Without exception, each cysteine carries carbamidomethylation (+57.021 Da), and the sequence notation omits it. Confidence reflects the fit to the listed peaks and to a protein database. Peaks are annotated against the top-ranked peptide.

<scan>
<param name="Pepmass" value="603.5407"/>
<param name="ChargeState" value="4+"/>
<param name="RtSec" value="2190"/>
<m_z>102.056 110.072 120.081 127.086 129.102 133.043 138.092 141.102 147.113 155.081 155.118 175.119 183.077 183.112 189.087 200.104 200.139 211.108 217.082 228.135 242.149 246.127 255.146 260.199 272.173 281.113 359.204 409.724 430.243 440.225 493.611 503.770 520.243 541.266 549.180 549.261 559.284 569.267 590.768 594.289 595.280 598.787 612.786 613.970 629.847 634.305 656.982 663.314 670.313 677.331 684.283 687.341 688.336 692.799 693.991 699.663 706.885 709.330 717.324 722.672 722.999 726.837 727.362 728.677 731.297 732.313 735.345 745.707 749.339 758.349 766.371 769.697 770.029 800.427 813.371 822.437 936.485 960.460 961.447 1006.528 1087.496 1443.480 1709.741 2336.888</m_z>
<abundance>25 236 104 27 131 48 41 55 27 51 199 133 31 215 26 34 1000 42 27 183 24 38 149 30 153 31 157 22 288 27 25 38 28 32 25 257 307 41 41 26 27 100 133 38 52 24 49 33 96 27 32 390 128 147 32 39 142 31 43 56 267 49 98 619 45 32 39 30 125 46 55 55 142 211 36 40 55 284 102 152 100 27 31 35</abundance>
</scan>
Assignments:
mz,ion
102.056,imm. E
110.072,imm. H
133.043,imm. C(cam)
175.119,y1
189.087,internal SE-CO
200.139,a2
211.108,b2-NH3
217.082,internal SE
228.135,b2
242.149,internal LQ
255.146,y2-NH3
272.173,y2
359.204,y3
430.243,y4
541.266,y5-H2O
549.261,y9++
559.284,y5
663.314,y11++
670.313,y6-NH3
687.341,y6
699.663,y17+++
727.362,y12++
728.677,y18+++
766.371,y19+++
800.427,y7
960.460,y8
Proposed peptide: NLSEENRDKLDHCLQEASPR [very strong]
Chemical formula: C97H159N33O37S; Backbone bonds with an ion: 14 of 19; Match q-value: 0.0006; Species: Homo sapiens; Measured neutral mass: 2410.134 Da

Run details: The biological source of the sample is Homo sapiens. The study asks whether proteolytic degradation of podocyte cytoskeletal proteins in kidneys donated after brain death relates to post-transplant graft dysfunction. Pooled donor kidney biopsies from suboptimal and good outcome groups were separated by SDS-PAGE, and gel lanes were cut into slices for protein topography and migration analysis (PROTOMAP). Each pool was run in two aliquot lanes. Proteolysis: trypsin. Note that the instrument was Q Exactive HF.